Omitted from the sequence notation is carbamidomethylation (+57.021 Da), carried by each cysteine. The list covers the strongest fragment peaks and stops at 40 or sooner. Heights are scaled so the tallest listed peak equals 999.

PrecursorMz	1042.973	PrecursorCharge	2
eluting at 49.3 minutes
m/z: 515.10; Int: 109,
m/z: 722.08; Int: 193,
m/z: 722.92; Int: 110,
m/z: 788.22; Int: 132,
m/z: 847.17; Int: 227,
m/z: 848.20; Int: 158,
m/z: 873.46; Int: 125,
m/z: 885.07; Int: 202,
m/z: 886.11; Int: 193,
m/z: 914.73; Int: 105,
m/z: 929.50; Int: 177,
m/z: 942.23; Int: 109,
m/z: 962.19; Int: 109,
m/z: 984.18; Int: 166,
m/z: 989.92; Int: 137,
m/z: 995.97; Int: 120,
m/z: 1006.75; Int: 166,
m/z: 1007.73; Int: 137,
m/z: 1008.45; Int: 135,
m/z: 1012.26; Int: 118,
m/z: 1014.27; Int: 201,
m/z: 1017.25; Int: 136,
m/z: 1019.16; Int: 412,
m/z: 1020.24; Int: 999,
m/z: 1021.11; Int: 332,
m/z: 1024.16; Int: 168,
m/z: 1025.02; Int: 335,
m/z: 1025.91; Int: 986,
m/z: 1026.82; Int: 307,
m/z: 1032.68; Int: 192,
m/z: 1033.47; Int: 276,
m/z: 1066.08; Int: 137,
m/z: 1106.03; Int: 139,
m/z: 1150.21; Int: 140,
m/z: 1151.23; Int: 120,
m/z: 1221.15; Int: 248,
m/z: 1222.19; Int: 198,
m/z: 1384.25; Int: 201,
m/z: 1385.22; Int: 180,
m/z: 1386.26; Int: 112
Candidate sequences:
#1 VEGSDNVYAMGDCATVIQR	good, 90%
Chemical formula: C85H137N25O32S2; Cleavages seen: 6 of 18; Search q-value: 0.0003; Order not shown by the fragments: V1-V7, Y8-A9, C13-T15, V16-R19
Interpreted peaks: 1019.16 [y9], 1033.47 [p-H2O^2], 1221.15 [y11 or b12-NH3], 847.17 [y7], 1384.25 [y12], 1385.22 [y12 iso1], 848.20 [y7 iso1], 1150.21 [y10], 1106.03 [b11-NH3], 1066.08 [b10], 1151.23 [y10 iso1], 515.10 [y4], 962.19 [y8]

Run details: Digestion was done with trypsin. Fragmented by CID. Fragment masses are of low resolution, good to about 0.5 m/z.